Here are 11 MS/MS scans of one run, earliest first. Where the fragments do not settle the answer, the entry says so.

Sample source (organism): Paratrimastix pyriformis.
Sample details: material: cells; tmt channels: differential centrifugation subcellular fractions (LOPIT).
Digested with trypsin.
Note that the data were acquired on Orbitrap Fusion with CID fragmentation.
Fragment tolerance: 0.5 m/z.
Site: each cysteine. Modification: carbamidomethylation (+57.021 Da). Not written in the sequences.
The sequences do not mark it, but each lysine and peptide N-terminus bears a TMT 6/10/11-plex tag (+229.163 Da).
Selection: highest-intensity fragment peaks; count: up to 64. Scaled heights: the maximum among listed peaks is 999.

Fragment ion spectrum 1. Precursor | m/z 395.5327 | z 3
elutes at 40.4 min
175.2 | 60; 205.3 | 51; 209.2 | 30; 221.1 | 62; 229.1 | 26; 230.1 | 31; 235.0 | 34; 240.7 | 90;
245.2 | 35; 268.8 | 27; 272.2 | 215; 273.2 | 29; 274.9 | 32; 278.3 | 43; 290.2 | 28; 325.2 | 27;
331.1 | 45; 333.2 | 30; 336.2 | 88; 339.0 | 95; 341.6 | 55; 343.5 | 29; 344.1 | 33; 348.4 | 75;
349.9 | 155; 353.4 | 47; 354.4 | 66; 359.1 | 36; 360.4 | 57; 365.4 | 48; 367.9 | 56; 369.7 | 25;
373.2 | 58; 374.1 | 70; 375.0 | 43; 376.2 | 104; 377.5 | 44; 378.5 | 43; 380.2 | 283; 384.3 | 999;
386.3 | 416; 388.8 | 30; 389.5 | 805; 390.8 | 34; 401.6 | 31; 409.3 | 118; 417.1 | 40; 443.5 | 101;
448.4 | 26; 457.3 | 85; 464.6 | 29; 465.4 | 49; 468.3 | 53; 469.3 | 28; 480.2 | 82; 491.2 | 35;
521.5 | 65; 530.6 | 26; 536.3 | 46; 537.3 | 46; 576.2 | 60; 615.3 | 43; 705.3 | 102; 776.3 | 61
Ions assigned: y1 +R 175.2 | y2 +P 272.2 | y3 +H 409.3 | y4 +A 480.2 | y4^2 240.7 | b2 +WC 576.2 | b3 +E 705.3 | b4 +A 776.3 | b5^2 +H 457.3 | y6-H2O^2 376.2 | b4-H2O^2 or b4-NH3^2 380.2 | precursor-H2O^3 389.5
Top candidate: WCEAHPR
Conf.: more likely than not
Precursor neutral mass: 1183.576 Da

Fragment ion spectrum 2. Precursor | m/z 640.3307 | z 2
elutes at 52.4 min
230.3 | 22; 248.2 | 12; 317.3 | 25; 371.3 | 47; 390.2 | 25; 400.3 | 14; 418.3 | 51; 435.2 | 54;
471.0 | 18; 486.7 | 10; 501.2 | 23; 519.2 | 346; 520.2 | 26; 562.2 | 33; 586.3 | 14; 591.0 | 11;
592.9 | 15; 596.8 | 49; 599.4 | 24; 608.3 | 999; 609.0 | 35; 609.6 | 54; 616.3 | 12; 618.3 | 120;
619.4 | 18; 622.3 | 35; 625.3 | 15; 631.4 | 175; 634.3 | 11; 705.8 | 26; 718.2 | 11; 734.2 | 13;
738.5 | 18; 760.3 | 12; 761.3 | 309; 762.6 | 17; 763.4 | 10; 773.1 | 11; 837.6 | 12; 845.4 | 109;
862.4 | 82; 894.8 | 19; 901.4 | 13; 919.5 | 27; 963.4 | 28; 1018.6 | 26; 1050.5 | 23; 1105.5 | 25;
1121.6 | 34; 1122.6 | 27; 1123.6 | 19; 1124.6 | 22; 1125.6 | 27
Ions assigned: y5 519.2 | y8 +PMD 862.4 | y9 +T 963.4 | b1 +S 317.3 | b2 +T 418.3 | b5 +PMD 761.3 | b7 +GT 919.5 | b8 +V 1018.6 | b9 +S 1105.5 | y8-NH3 845.4 | a2 390.2 | a4 618.3 | precursor-H2O^2 631.4 | y5 M+1 520.2
Top candidate: STPMDGTVSR
Conf.: highly likely
Chemical formula: C49[13C]4H91N14[15N]O19S
Intensity explained: 43%
Source protein: Ubiquitin carboxyl-terminal hydrolase 13 (PAPYR_10746, A0ABQ8U731)
Precursor neutral mass: 1278.647 Da

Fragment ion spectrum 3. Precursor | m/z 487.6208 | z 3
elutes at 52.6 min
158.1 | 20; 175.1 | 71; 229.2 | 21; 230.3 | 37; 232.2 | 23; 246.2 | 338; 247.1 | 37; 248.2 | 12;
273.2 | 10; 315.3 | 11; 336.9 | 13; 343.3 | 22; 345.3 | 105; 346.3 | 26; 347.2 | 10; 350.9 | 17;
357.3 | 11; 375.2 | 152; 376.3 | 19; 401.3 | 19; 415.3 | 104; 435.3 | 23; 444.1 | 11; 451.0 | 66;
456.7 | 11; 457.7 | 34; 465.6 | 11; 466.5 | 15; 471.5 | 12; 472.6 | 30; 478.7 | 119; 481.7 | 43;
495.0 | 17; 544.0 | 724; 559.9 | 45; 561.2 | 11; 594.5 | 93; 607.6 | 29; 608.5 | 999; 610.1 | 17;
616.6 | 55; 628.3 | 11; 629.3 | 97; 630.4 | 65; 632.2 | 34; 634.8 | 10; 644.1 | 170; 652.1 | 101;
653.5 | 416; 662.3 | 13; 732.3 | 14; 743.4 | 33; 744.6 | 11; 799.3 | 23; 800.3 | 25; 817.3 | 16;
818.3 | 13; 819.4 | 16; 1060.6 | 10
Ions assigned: -
Top candidate: not identified
Precursor neutral mass: 1459.841 Da

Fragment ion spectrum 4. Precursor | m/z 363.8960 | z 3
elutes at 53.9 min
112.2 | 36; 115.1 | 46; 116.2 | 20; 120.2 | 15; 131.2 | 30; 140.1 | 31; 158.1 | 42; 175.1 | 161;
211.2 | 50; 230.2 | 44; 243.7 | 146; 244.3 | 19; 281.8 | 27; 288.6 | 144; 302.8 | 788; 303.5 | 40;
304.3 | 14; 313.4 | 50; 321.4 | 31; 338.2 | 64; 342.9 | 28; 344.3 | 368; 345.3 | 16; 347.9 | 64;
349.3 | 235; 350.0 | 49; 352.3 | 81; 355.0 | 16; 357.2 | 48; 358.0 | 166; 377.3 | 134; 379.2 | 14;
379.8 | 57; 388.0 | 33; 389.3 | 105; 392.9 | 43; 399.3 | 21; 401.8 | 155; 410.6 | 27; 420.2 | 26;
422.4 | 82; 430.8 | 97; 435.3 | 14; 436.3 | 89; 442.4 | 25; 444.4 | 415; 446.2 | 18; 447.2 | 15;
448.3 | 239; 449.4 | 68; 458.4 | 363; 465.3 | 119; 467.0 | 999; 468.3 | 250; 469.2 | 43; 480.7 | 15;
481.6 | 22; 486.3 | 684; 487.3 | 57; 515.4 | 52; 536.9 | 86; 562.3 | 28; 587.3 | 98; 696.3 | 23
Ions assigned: y1 +R 175.1 | y3 +TL 389.3 | y4 +P 486.3 | y4^2 243.7 | y6^2 +AR 357.2 | b1 +F 377.3 | b2 +A 448.3 | b3^2 +R 302.8 | b5^2 +PT 401.8 | b6^2 +L 458.4 | y1-NH3 158.1 | b3-NH3 587.3 | a1 349.3 | a2 420.2 | precursor-H2O^3 358.0 | b2 M+1 449.4 | y4 M+1 487.3
Top candidate: FARPTLR
Conf.: almost certain
Chemical formula: C47[13C]4H85N14[15N]O11
Intensity explained: 48%
Source protein: EF-hand domain-containing protein (PAPYR_11849, A0ABQ8U2Y1)
Precursor neutral mass: 1088.666 Da

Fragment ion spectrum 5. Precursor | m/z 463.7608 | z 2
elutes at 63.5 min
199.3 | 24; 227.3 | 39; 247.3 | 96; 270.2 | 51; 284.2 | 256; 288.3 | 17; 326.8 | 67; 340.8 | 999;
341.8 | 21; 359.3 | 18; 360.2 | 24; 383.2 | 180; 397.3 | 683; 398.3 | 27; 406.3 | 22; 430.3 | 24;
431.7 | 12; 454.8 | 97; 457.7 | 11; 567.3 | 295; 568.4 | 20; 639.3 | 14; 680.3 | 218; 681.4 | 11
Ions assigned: -
Top candidate: unknown
Precursor neutral mass: 925.507 Da

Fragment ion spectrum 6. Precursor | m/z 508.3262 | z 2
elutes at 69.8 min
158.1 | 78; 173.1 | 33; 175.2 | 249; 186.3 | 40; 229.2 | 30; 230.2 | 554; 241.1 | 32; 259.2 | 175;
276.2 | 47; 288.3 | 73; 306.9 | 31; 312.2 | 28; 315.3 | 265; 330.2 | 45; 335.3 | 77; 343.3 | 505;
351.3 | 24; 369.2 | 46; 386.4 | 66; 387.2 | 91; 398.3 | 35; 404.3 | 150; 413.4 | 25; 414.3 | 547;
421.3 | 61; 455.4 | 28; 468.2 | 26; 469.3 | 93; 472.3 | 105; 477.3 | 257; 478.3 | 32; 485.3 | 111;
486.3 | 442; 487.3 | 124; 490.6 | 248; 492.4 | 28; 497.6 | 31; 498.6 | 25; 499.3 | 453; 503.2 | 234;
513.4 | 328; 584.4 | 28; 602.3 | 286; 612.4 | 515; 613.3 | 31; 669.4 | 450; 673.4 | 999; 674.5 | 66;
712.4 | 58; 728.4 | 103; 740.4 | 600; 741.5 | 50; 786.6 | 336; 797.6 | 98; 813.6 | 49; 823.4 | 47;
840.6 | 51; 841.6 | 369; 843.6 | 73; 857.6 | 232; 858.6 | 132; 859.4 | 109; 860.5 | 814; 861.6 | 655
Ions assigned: y1 +R 175.2 | y2 +T 276.2 | y4 +GA 404.3 | y5 +V 503.2 | y6 +V 602.3 | y7 +A 673.4 | b1 +L 343.3 | b2 +A 414.3 | b3 +V 513.4 | b4 +V 612.4 | b5 +G 669.4 | b6 +A 740.4 | b7 +T 841.6 | y1-NH3 158.1 | y2-NH3 259.2 | y3-NH3 330.2 | y4-NH3 387.2 | b7-H2O 823.4 | a1 315.3 | a3 or y5-H2O 485.3 | precursor-H2O^2 499.3 | b4 M+1 613.3 | y7 M+1 674.5 | b6 M+1 741.5
Top candidate: LAVVGATR
Conf.: almost certain
Chemical formula: C42[13C]4H83N12[15N]O12
Intensity explained: 56%
Source protein: Narbonolide/10-deoxymethynolide synthase PikA1 (PAPYR_8948, A0ABQ8U9J5)
Precursor neutral mass: 1014.638 Da

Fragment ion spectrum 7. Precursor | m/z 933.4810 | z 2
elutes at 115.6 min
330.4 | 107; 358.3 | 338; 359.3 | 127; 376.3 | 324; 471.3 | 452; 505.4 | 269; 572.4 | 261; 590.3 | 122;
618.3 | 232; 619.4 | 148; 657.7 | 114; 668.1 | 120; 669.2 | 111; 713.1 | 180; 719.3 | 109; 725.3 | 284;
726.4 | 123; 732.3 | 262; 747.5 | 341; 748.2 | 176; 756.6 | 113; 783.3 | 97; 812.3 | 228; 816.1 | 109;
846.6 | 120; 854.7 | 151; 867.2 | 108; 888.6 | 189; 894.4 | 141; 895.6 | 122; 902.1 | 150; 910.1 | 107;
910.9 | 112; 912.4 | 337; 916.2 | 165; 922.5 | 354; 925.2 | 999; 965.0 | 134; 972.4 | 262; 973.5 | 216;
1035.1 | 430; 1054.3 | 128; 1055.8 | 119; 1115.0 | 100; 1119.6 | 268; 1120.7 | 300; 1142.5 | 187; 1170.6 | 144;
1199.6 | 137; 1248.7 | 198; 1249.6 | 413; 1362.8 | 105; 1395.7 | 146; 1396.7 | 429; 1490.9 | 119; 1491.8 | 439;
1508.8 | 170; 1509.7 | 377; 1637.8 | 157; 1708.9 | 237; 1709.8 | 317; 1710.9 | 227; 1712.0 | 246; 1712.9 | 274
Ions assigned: -
Top candidate: no peptide assigned
Precursor neutral mass: 1864.947 Da

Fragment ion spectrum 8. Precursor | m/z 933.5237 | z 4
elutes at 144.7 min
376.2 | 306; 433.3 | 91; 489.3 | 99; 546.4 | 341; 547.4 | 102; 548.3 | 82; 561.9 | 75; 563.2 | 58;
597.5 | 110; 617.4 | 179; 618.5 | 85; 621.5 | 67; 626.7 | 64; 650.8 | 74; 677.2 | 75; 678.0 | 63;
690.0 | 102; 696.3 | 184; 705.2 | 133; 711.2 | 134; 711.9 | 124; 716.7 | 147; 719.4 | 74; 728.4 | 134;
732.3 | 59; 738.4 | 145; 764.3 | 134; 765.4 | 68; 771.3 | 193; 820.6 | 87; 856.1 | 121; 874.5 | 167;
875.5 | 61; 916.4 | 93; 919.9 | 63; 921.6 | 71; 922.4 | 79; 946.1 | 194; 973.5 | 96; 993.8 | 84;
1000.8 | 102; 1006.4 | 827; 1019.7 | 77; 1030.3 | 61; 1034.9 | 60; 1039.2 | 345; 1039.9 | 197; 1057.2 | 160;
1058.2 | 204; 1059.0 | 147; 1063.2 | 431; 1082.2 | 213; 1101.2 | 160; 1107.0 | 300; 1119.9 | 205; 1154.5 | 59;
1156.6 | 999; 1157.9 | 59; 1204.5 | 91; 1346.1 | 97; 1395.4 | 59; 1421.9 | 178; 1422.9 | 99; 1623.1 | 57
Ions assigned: y1 +K 376.2 | y2 +L 489.3 | y3 +G 546.4 | y4 +A 617.4 | y5 +V 716.7 | y11^2 711.2 | b8^2 561.9 | b9^2 +A 597.5 | b11^2 +GQ 690.0 | b13^2 +NF 820.6 | b14^2 +A 856.1 | b15^2 +Q 919.9 | b16^2 +F 993.8 | b17^2 +E 1058.2 | b18^2 +P 1107.0 | b19^2 +V 1156.6 | b6-NH3 921.6 | y3 M+1 547.4 | y4 M+1 618.5
Top candidate: VRPQVEALAGQNFAQFEPVSYQVQVVAGLK
Conf.: almost certain
Chemical formula: C165[13C]8H274N42[15N]2O47
Intensity explained: 37%
Source protein: Cystatin domain-containing protein (PAPYR_2041, A0ABQ8UQN7)
Precursor neutral mass: 3730.066 Da

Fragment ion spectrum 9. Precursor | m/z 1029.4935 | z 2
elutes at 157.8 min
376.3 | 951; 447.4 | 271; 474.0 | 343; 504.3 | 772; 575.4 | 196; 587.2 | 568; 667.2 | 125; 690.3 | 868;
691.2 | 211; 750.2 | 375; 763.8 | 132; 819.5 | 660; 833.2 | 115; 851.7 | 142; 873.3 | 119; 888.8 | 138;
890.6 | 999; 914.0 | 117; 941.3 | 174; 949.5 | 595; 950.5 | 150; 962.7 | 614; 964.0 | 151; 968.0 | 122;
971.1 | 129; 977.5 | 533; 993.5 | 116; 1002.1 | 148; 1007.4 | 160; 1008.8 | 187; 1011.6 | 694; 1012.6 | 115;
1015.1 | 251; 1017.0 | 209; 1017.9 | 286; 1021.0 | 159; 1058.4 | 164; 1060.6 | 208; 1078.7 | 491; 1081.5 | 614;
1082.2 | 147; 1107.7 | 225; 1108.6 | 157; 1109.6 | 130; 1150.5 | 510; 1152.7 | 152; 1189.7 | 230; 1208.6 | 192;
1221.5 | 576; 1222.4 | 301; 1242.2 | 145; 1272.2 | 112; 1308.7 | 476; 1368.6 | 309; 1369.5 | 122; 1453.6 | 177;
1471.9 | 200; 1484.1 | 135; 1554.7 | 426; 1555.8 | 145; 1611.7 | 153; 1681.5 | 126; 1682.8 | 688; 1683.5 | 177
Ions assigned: -
Top candidate: no confident match
Precursor neutral mass: 2056.972 Da

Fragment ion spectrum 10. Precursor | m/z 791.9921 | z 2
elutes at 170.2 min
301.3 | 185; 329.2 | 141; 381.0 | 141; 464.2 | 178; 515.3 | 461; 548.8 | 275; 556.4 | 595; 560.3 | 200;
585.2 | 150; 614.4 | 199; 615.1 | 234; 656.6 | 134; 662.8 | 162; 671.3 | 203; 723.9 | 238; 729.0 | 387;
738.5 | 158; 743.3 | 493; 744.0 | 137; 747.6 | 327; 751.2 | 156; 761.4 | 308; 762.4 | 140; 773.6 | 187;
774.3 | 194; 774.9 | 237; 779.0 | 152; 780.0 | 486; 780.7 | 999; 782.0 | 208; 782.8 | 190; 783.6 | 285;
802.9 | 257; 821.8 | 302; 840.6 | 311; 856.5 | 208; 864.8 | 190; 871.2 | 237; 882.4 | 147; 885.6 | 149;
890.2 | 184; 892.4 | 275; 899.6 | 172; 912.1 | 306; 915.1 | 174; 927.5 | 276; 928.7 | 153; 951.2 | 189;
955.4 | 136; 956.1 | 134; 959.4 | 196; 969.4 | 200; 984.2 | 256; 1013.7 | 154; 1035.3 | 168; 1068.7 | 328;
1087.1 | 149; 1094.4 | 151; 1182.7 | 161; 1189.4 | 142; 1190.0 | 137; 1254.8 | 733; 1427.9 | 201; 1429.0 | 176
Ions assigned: y6 656.6 | y8 +IA 840.6 | y10 +VE 1068.7 | y12 +GE 1254.8 | b1 +V 329.2 | b3 +GE 515.3 | b4 +V 614.4 | b5 +E 743.3 | b6 +I 856.5 | b7 +A 927.5 | b10 +LAA 1182.7 | a1 301.3 | b7 M+1 928.7
Top candidate: VGEVEIALAALLR
Conf.: highly likely
Chemical formula: C69[13C]4H128N17[15N]O20
Intensity explained: 24%
Source protein: Serine/threonine-protein kinase 4 (PAPYR_4409, A0ABQ8UKB5)
Precursor neutral mass: 1581.970 Da

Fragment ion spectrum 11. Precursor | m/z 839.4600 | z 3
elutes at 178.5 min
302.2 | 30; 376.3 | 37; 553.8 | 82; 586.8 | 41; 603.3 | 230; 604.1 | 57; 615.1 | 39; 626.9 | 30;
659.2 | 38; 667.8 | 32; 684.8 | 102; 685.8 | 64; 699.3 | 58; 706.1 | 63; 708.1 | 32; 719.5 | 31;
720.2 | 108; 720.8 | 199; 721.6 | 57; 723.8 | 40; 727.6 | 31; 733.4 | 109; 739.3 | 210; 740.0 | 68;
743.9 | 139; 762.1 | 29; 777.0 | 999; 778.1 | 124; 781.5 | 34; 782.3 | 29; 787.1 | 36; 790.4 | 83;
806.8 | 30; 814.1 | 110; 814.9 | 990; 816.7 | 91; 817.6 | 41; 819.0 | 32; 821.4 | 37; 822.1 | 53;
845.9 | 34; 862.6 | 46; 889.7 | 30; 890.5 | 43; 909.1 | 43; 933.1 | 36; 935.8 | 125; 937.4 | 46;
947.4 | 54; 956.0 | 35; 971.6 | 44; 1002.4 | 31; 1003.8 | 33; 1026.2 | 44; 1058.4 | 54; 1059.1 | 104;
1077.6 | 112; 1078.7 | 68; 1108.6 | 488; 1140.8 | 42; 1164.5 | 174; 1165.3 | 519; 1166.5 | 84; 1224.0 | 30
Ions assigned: -
Top candidate: no confident match
Precursor neutral mass: 2515.358 Da